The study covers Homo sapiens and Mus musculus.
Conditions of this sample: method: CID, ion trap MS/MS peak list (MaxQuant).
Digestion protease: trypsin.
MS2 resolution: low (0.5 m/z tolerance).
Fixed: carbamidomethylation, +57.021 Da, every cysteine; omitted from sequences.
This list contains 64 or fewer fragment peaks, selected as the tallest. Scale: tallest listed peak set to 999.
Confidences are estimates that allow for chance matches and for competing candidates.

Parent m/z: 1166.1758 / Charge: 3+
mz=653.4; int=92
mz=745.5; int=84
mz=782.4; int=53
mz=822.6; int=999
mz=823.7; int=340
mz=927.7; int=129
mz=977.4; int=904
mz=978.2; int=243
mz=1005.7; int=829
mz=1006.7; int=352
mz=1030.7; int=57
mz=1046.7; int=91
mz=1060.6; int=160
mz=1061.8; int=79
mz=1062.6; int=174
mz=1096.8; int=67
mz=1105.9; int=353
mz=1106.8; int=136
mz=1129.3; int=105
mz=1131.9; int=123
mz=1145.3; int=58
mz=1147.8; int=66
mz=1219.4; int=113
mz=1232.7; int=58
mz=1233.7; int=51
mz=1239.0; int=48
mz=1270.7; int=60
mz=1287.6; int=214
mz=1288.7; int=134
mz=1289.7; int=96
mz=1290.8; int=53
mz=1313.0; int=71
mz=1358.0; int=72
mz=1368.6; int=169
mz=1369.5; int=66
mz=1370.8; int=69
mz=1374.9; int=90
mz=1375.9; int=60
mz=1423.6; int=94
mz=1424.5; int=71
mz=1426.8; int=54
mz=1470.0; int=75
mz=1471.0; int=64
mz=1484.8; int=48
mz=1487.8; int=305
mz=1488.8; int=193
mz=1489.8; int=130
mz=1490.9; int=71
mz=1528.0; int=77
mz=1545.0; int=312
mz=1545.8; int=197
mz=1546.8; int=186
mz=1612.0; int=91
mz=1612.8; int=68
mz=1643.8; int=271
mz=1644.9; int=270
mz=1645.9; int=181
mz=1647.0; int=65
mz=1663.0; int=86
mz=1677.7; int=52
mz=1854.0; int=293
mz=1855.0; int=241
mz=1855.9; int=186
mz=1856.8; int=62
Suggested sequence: ERGWSGNSWGGISLGPPDPGPCGETYEDFDTR
Confidence: fairly confident, 90%
Other possibilities: none
Monoisotopic mass: 3495.5062 Da
Mass error: -0.2 ppm
Bonds covered: 13 of 31
Taxon: Homo sapiens
Residues whose order the peaks leave open: E1-W4, S5-W9, G10-I12, P16-D18, P21-C22, G23-E24, T25-Y26, D28-R32
Assignments: y5 (653.4), y12^2+ (745.5), y6 (782.4), y14^2+ (822.6), b18^2+ (927.7), y17^2+ (977.4), y18^2+ (1005.7), y8 (1046.7), b9 (1060.6), b9 13C (1061.8), y20-H2O^2+ (1096.8), y20^2+ (1105.9), y23^2+ (1219.4), y10 (1232.7), y10 13C (1233.7), b12-NH3 (1270.7), b12 (1287.6), b12 13C (1288.7), b13 (1374.9), b13 13C (1375.9), y28^2+ (1484.8), b14 (1487.8), b14 13C (1488.8), b15 (1545.0), b15 13C (1545.8), y13 (1546.8), y14 (1643.8), y14 13C (1644.9), b18 (1854.0), b18 13C (1855.0)